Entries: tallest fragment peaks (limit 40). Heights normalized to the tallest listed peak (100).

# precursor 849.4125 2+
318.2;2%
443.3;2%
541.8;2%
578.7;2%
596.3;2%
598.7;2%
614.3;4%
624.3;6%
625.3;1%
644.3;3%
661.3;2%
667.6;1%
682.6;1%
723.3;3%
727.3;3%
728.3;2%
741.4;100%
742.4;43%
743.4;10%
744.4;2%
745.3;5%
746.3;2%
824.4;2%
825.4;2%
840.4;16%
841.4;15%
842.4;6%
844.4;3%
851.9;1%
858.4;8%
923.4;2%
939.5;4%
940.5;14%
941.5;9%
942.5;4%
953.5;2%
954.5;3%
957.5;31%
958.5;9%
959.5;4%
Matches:
1) NGNNITMLVPGGEGPEV: 90%
Modified residues: none
Chemical formula: C71H116N20O26S
Precursor mass error: +0.8 ppm
Share of listed intensity explained: 73%
Bond coverage: 5 of 16
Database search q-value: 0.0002
Organism: Homo sapiens
Observed mass: 1696.810 Da
Residues whose order the peaks leave open: N1-T6, G11-V17
Marked peaks: y(7) 644.3, y(8) 741.4, y(10) 953.5, b(6) 614.3, b(7) 745.3, b(8) 858.4, b(9) 957.5, y(8)-H2O 723.3, b(6)-H2O 596.3, b(7)-H2O 727.3, b(9)-H2O 939.5, b(9)-NH3 940.5, y(8) isotope 742.4, b(7) isotope 746.3, b(9)-NH3 isotope 941.5, b(9) isotope 958.5

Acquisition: Sample species: Homo sapiens. Experimental condition: material: neural retina; clinical group: healthy (no visual impairment). The protein sample was treated with chymotrypsin for digestion. The measurements were made on timsTOF Pro 2. Fragment masses are of low resolution, good to about 0.5 m/z.